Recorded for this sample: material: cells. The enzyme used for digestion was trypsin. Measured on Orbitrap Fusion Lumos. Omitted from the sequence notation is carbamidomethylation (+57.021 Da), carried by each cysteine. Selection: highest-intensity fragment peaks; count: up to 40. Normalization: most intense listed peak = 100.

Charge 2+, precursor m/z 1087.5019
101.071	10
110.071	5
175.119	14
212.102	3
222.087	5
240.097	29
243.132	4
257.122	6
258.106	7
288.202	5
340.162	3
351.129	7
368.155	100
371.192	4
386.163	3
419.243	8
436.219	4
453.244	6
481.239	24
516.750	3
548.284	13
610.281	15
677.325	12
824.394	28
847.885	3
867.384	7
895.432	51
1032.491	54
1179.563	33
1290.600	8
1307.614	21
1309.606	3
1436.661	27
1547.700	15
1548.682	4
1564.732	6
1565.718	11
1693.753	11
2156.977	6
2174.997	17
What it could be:
1. [Gln->pyro-Glu]-QQQLEQEQFHAFEEMIR [very strong]
Elemental formula: C95H140N26O31S | Explained intensity: 92% | Neutral mass: 2172.989 Da | Residues whose order the peaks leave open: Q1-Q2
Fragment annotation:
101.071	10 (imm Q)
110.071	5 (imm H)
175.119	14 (y1+)
212.102	3 (a2+)
222.087	5 (b2-H2O+)
240.097	29 (b2+)
243.132	4 (internal LE)
257.122	6 (internal QQ)
258.106	7 (internal EQ)
288.202	5 (y2+)
340.162	3 (a3+)
351.129	7 (b3-NH3+)
368.155	100 (b3+)
371.192	4 (internal QLE)
386.163	3 (internal QEQ)
419.243	8 (y3+)
436.219	4 (?)
453.244	6 (a4+)
481.239	24 (b4+)
516.750	3 (y8++)
548.284	13 (y4+)
610.281	15 (b5+)
677.325	12 (y5+)
824.394	28 (y6+)
847.885	3 (?)
867.384	7 (b7+)
895.432	51 (y7+)
1032.491	54 (y8+)
1179.563	33 (y9+)
1290.600	8 (y10-NH3+)
1307.614	21 (y10+)
1309.606	3 (?)
1436.661	27 (y11+)
1547.700	15 (y12-NH3+)
1548.682	4 (?)
1564.732	6 (y12+)
1565.718	11 (?)
1693.753	11 (y13+)
2156.977	6 (?)
2174.997	17 (?)